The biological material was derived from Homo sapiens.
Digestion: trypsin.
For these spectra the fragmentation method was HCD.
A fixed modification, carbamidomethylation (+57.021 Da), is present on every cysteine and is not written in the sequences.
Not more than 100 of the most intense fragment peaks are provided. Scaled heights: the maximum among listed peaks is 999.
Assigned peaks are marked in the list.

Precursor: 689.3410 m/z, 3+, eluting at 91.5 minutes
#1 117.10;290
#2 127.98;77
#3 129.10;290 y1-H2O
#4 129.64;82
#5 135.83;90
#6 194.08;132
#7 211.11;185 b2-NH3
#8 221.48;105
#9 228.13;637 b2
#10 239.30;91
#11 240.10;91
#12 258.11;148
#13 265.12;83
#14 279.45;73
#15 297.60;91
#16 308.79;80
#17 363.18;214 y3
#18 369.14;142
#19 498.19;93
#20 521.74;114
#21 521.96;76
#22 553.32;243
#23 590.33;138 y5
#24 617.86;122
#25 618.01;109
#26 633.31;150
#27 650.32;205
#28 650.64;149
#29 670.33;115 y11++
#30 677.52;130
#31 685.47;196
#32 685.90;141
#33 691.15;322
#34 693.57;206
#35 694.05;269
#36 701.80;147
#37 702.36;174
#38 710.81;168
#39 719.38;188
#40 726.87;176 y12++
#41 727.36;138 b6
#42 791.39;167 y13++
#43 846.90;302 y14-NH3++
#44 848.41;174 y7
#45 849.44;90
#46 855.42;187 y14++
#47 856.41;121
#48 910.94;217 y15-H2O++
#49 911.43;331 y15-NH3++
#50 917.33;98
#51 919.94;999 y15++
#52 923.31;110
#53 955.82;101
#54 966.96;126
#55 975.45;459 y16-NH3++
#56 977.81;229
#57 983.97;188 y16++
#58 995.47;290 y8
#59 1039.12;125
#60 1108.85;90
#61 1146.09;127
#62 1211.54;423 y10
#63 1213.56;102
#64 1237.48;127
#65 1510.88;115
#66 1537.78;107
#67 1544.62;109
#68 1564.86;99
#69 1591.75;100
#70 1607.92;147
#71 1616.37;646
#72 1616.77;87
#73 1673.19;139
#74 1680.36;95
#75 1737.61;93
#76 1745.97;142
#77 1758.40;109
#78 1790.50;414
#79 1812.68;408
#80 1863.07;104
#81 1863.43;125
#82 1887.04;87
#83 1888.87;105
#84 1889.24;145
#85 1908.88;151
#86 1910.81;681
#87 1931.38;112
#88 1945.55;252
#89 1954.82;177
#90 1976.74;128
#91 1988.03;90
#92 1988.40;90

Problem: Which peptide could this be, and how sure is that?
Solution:
1. VQEQELKSEFEQ(deam)NLSEK - 0.85
2. VQEQELKSEFEQN(deam)LSEK - 0.15
The site of the modification is ambiguous.

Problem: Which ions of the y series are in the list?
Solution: y3, y5, y7, y8, y10, y11, y12, y13, y14, y15 and y16.